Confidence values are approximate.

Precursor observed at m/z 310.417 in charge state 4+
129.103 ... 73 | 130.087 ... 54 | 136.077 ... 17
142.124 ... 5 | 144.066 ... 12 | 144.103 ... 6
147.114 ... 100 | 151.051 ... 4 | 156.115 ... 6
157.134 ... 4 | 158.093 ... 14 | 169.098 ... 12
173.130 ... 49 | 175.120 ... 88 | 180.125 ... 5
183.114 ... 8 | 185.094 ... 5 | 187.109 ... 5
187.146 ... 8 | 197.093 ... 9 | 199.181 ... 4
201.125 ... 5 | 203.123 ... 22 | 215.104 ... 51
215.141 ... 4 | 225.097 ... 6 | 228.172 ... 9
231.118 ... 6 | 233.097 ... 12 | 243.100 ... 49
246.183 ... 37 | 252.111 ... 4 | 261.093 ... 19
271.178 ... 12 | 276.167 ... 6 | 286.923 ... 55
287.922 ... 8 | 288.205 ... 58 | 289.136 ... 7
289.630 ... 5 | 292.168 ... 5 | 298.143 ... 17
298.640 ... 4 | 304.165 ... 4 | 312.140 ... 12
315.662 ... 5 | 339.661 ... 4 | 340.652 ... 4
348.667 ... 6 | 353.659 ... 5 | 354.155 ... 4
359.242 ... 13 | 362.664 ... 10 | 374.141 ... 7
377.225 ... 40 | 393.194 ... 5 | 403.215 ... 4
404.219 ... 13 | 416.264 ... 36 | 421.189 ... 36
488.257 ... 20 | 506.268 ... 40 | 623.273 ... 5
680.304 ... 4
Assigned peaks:
158.093: y1-NH3+
175.120: y1+
180.125: y3++
271.178: y2-NH3+
288.205: y2+
312.140: b5++
353.659: b6-H2O++
359.242: y3+
362.664: b6++
377.225: y7++
416.264: y4+
623.273: b5+
Call: FNHSHTVGALR
Match probability: 99%
Modifications: none | Molecular formula: C54H83N19O15 | Monoisotopic mass: 1237.6316 Da | Backbone bonds with an ion: 7 of 10 | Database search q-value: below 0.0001 | Stretches of unproven order: F1-S4

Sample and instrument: The origin of the sample is Bombyx mori. Conditions of this sample: material: whole animal; time: egg, freshly laid (white); stage: egg. Digestion: trypsin. Fragment spectra were generated by HCD and measured on Orbitrap Exploris 480.